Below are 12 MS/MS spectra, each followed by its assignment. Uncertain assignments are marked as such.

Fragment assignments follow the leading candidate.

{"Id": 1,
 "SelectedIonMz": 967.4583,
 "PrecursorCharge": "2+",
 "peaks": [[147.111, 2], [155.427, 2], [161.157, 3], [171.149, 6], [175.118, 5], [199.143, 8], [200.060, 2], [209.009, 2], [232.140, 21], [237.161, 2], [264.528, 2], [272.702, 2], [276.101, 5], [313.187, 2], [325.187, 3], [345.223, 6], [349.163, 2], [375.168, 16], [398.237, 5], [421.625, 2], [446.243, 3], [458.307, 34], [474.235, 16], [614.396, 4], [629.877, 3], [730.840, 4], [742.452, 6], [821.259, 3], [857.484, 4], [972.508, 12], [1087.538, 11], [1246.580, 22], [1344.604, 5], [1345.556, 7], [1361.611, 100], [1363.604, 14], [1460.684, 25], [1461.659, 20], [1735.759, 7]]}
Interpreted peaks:
175.118  y1 +R
232.140  y2 +G
345.223  y3 +L
458.307  y4 +L
614.396  y6 +GV
742.452  y7 +Q
857.484  y8 +D
972.508  y9 +D
1246.580  y11 +C[+57.0215]N
1361.611  y12 +N[+0.9840]
1460.684  y13 +V
730.840  y13 2+
1735.759  y16 +SGM
199.143  b2 +VV
474.235  b5 +SGM
325.187  b4-H2O
171.149  a2
446.243  a5
276.101  internal SGM
375.168  internal VSGM
398.237  internal QGVL
Best match: VVSGMVN[+0.9840]C[+57.0215]NDDQGVLLGR
Conf.: 0.70
Close rivals: VVSGMVNC[+57.0215]N[+0.9840]DDQGVLLGR (0.25)
Protein match: Protein-glutamine gamma-glutamyltransferase 2 (TGM2, P21980) | Observed mass: 1932.902 Da

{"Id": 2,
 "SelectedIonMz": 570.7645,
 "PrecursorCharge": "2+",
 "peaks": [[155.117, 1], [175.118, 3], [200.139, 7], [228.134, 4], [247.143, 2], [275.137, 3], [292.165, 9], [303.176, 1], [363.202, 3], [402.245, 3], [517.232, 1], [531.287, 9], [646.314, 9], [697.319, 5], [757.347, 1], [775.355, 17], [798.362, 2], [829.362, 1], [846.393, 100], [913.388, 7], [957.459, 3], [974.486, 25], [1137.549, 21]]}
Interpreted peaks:
175.118  y1 +R
697.319  y5
798.362  y6 +T
913.388  y7 +D
228.134  b2 +[+57.0215]-GI
829.362  b7
200.139  a2
Best match: [+57.0215]-GIDTPQC[+57.0215]HR
Conf.: 0.35
Close rivals: something else (0.65)
Observed mass: 1139.514 Da

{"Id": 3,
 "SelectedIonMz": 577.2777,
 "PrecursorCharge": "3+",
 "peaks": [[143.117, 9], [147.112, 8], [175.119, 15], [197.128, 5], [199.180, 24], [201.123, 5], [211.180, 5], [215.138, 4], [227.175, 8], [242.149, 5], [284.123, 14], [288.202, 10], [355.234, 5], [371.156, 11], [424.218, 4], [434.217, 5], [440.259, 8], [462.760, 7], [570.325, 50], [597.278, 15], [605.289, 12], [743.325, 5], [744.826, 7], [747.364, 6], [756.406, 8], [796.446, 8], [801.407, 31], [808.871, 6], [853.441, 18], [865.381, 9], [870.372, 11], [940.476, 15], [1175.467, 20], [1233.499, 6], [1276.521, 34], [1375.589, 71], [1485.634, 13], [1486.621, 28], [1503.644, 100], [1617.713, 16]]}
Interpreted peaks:
175.119  y1 +R
434.217  y3 +VC[+57.0215]
597.278  y4 +Y
870.372  y7 +SGE
1175.467  y10 +PAD[+21.9819]
1276.521  y11 +T
1375.589  y12 +V
1503.644  y13 +Q
808.871  y14 2+ +L
227.175  b2 +LL
355.234  b3 +Q
1485.634  y13-H2O
1486.621  y13-NH3
743.325  y13-H2O 2+
199.180  a2
201.123  internal VT
242.149  internal LQ
Best match: LLQVTPADSGEYVC[+57.0215]R, carrying a sodium ion in place of a proton (+21.982 Da) at an undetermined site
Conf.: 0.90
Protein match: Basement membrane-specific heparan sulfate proteoglycan core protein (HSPG2, P98160) | Observed mass: 1728.811 Da

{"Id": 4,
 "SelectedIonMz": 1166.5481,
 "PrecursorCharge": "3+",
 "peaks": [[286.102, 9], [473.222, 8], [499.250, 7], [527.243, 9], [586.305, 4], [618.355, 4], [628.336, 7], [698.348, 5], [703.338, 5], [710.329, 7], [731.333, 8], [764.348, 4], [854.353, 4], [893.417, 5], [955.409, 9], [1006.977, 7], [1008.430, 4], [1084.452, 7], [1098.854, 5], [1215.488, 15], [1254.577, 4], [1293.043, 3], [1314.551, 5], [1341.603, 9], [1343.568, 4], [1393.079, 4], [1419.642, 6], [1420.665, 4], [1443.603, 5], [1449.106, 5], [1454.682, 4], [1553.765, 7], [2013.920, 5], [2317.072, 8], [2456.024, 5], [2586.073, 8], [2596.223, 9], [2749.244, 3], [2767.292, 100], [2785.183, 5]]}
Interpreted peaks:
618.355  y5
893.417  y7 +C[+57.0215]D
1008.430  y8 +D
1419.642  y12
710.329  y12 2+
1006.977  y19 2+
2767.292  y27
731.333  b8
2749.244  y27-H2O
703.338  a8
286.102  internal P[+15.9949]GD
527.243  internal P[+15.9949]GQID
Best match: GFP[+15.9949]GDAGLP[+15.9949]GPP[+15.9949]GFLGPP[+15.9949]GPAGTP[+15.9949]GQIDC[+57.0215]DTDVKR
Conf.: 0.30
Close rivals: something else (0.70)
Observed mass: 3496.622 Da

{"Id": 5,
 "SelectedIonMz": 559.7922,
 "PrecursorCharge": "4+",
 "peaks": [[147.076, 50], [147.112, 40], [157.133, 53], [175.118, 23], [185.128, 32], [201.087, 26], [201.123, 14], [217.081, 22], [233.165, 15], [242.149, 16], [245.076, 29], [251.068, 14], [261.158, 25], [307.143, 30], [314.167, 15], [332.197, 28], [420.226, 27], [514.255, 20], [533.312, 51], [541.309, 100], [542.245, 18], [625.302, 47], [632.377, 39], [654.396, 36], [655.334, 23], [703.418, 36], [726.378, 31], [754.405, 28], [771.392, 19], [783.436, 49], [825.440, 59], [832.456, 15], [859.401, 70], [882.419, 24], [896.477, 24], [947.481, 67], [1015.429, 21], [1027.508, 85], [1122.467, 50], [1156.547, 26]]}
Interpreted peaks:
147.112  y1 +K
541.309  y5
654.396  y6 +I
783.436  y7 +E
1027.508  y9 +N[+0.9840]E
514.255  y9 2+
1156.547  y10 +E
185.128  b2 +LA
157.133  a2
242.149  internal AAV
Best match: LASEAKPAAVAAEN[+0.9840]EEIGSHIK
Conf.: 0.85
Close rivals: something else (0.15)
Mass error: +0.6 ppm | Explained intensity: 33% | Protein match: Talin-1 (TLN1, Q9Y490) | Observed mass: 2235.140 Da

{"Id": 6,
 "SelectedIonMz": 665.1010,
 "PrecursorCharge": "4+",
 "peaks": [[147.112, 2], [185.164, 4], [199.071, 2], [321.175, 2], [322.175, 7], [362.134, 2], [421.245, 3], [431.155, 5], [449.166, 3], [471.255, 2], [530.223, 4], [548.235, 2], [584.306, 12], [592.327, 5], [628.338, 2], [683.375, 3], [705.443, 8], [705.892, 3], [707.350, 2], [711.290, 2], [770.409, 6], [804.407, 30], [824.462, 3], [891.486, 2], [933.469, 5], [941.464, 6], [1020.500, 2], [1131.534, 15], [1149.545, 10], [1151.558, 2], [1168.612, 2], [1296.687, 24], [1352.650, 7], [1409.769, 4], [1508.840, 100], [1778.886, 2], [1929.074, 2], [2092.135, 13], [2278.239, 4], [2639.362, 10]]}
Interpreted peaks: none made
Best match: unidentified
Observed mass: 2656.375 Da

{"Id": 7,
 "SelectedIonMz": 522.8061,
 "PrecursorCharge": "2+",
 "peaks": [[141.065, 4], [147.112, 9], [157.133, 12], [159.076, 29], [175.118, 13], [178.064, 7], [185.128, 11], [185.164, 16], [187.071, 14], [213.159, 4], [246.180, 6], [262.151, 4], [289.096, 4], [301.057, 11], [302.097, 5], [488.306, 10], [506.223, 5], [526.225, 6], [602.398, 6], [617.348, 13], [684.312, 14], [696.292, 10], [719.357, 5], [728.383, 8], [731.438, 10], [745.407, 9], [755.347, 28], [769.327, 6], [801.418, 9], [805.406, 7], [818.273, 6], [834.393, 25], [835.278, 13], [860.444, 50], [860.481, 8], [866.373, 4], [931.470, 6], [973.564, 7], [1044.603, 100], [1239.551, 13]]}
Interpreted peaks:
175.118  y1 +R
602.398  y5
731.438  y6 +E
860.481  y7 +E
973.564  y8 +L
185.128  b2 +AL
728.383  b7
157.133  a2
1044.603  precursor
Best match: ALEELATK[+14.0157]R
Conf.: 0.40
Close rivals: something else (0.60)
Observed mass: 1043.598 Da

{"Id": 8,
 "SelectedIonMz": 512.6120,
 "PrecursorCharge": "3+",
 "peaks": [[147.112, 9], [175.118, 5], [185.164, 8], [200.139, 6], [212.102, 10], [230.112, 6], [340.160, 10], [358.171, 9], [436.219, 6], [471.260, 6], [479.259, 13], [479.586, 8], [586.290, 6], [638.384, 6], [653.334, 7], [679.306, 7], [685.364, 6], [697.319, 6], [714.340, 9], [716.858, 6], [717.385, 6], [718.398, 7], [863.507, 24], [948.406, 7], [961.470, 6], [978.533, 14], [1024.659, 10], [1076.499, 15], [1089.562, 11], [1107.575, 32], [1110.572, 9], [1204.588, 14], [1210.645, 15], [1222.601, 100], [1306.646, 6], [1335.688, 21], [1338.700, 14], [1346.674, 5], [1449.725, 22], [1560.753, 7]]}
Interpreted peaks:
147.112  y1 +K
586.290  y5
685.364  y6 +V
479.586  y12 3+
1306.646  y11-NH3
653.334  y11-H2O 2+
185.164  a2
Best match: VIQYLAYVASSH[+57.0215]K
Conf.: 0.35
Close rivals: something else (0.65)
Observed mass: 1534.814 Da

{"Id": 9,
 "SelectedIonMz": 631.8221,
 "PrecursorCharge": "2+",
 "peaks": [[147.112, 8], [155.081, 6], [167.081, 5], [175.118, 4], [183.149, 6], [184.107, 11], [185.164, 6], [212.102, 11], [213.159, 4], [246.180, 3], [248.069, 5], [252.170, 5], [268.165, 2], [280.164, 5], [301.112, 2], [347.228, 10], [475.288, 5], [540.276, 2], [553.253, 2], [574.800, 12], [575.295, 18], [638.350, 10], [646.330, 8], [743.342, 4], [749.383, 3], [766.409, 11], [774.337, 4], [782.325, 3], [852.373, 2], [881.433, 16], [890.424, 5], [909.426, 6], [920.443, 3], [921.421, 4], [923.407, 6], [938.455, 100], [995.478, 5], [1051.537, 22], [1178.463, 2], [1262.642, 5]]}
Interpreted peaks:
147.112  y1 +K
246.180  y2 +V
347.228  y3 +T
475.288  y4 +Q
638.350  y5 +Y
766.409  y6 +Q
881.433  y7 +D
938.455  y8 +G
1051.537  y9 +L
574.800  y10 2+ +P
212.102  b2 +[+57.0215]-GP
749.383  y6-NH3
920.443  y8-H2O
921.421  y8-NH3
184.107  a2
1262.642  precursor
268.165  internal PLG
301.112  internal GDQ
Best match: [+57.0215]-GPLGDQYQTVK
Conf.: 0.85
Close rivals: something else (0.15)
Mass error: -0.5 ppm | Explained intensity: 68% | Protein match: Laminin subunit beta-2 (LAMB2, P55268) | Observed mass: 1261.630 Da

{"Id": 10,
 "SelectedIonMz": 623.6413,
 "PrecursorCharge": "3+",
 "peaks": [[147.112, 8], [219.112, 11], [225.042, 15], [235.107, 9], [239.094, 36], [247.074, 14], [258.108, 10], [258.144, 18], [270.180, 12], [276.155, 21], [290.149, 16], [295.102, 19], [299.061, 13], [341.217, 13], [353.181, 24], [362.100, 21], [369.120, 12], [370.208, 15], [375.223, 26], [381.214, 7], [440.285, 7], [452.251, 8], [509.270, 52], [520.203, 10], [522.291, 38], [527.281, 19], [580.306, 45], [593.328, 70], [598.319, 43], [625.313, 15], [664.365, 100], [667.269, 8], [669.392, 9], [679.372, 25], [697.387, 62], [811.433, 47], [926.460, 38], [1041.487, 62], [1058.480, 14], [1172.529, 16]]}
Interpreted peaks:
147.112  y1 +K
276.155  y2 +E
375.223  y3 +V
522.291  y4 +F
593.328  y5 +A
664.365  y6 +A
811.433  y7 +F
926.460  y8 +D
1041.487  y9 +D
1172.529  y10 +M
258.108  b2 +EQ
527.281  b4 +LK[+27.9949]
598.319  b5 +A
697.387  b6 +V
1058.480  b9 +MDD
258.144  y2-H2O
353.181  b3-H2O
509.270  b4-H2O
580.306  b5-H2O
679.372  b6-H2O
669.392  a6
219.112  internal FA
247.074  internal MD
270.180  internal LK[+27.9949]
290.149  internal FAA
341.217  internal LK[+27.9949]A
362.100  internal MDD
440.285  internal LK[+27.9949]AV
Best match: EQLK[+27.9949]AVMDDFAAFVEK
Conf.: 0.90
Mass error: -0.3 ppm | Explained intensity: 83% | Protein match: Albumin (ALB, P02768) | Observed mass: 1867.902 Da

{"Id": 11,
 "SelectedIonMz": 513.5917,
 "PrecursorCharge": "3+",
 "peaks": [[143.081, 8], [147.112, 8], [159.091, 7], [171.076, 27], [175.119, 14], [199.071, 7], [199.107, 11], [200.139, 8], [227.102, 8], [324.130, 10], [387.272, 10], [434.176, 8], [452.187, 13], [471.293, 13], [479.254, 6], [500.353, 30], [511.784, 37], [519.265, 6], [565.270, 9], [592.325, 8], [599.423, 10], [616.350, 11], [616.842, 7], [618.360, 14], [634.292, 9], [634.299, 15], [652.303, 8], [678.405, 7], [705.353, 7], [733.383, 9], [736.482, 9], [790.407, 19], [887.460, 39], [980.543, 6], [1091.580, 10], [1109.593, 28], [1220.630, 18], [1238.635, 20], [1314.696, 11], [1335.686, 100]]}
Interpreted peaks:
147.112  y1 +K
471.293  y4 +PNL
618.360  y5 +F
733.383  y6 +D
790.407  y7 +G
887.460  y8 +P
324.130  b2 +EH[+57.0215]
452.187  b3 +Q
565.270  b4 +I
652.303  b5 +S
434.176  b3-H2O
634.292  b5-H2O
Best match: EH[+57.0215]QISPGDFPNLK
Conf.: 0.50
Close rivals: [+57.0215]-EHQISPGDFPNLK (0.20); something else (0.30)
Observed mass: 1537.753 Da

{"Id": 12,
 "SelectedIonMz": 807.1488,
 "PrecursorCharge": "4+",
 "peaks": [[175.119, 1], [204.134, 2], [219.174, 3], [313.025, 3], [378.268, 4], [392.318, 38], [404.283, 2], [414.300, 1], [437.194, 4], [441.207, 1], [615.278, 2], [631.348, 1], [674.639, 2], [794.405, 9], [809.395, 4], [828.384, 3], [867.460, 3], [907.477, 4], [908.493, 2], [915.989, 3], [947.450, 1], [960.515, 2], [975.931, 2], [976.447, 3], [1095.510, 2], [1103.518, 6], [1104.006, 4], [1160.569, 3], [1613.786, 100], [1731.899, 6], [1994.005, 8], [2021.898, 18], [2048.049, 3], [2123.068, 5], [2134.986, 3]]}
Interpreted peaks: none made
Best match: no confident match
Observed mass: 3224.566 Da

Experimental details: The sample is from Homo sapiens. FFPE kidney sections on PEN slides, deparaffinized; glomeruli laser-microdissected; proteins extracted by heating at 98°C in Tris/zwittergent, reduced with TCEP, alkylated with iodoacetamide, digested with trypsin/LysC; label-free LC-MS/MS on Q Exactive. Cleaved with trypsin. Analysis was carried out on Q Exactive.